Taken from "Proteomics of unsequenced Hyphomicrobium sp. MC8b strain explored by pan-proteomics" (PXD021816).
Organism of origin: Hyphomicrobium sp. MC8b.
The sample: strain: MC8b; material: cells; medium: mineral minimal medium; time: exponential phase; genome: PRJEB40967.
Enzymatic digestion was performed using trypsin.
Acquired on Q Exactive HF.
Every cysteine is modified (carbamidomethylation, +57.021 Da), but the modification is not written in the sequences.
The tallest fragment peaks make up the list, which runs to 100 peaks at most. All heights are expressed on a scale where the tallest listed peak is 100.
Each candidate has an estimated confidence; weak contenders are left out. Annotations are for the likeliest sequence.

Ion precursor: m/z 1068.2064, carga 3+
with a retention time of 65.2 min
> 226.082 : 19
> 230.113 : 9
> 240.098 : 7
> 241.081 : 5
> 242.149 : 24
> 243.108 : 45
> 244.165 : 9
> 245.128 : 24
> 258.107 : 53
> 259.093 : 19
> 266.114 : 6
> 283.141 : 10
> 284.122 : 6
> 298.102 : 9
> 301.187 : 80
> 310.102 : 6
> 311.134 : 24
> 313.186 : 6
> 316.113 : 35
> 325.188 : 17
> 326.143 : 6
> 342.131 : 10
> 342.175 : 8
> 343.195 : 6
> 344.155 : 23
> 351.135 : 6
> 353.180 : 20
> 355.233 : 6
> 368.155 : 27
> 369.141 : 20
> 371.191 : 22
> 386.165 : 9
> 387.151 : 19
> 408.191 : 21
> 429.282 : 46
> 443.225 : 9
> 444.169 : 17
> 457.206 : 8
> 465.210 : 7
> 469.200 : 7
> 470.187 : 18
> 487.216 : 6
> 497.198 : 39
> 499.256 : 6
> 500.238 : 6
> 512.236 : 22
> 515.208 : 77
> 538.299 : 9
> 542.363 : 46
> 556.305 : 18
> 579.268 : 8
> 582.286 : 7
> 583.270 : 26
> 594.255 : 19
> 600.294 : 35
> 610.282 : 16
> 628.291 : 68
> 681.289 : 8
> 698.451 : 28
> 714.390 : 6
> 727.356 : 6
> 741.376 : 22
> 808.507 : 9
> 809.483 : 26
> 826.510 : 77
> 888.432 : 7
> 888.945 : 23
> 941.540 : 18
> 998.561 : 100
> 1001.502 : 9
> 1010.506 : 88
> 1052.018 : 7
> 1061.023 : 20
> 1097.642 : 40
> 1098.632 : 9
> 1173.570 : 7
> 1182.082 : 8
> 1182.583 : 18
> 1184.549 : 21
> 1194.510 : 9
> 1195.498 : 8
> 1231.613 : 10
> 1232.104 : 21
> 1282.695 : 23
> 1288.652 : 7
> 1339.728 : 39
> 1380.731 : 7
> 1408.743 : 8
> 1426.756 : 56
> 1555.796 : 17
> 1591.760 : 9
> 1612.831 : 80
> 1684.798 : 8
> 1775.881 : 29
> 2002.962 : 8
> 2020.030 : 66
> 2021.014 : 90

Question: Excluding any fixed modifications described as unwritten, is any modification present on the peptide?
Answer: No reportable modification.

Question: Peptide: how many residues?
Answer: Residue count: 32.

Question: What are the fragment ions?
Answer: [(244.165, "y2 +PK"), (301.187, "y3 +G"), (429.282, "y4 +K"), (542.363, "y5 +I"), (698.451, "y7 +GV"), (826.510, "y8 +Q"), (941.540, "y9 +D"), (998.561, "y10 +G"), (1097.642, "y11 +V"), (1282.695, "y13 +GQ"), (1339.728, "y14 +G"), (1426.756, "y15 +S"), (1555.796, "y16 +E"), (1612.831, "y17 +G"), (1775.881, "y18 +Y"), (888.432, "y18²⁺"), (2020.030, "y20 +PF"), (1010.506, "y20²⁺"), (1061.023, "y21²⁺ +T"), (1182.082, "y23²⁺ +NQ"), (727.356, "b8"), (809.483, "y8-NH3"), (1408.743, "y15-H2O"), (2002.962, "y20-NH3"), (1001.502, "y20-H2O²⁺"), (1052.018, "y21-H2O²⁺"), (1173.570, "y23-NH3²⁺"), (226.082, "b3-H2O"), (230.113, "internal-QT"), (240.098, "internal-EGA-H2O"), (242.149, "internal-GAL"), (243.108, "internal-NQ"), (245.128, "internal-PF"), (258.107, "internal-EGA"), (326.143, "internal-NQT-H2O"), (342.175, "internal-GGQV"), (344.155, "internal-NQT"), (355.233, "internal-GALI"), (371.191, "internal-EGAL"), (408.191, "internal-PFY"), (465.210, "internal-PFYG"), (497.198, "internal-FYGE"), (594.255, "internal-PFYGE"), (681.289, "internal-PFYGES"), (1182.583, "y23²⁺ 13C")]

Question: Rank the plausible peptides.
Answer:
1. AGDEGALILNQTPFYGESGGQVGDQGVIKGPK (prob. 98%)

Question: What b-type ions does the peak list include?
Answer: b8.

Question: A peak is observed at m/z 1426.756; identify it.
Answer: The peak at m/z 1426.756 belongs to y15, i.e. the last 15 residues (SGGQVGDQGVIKGPK), charge 1+.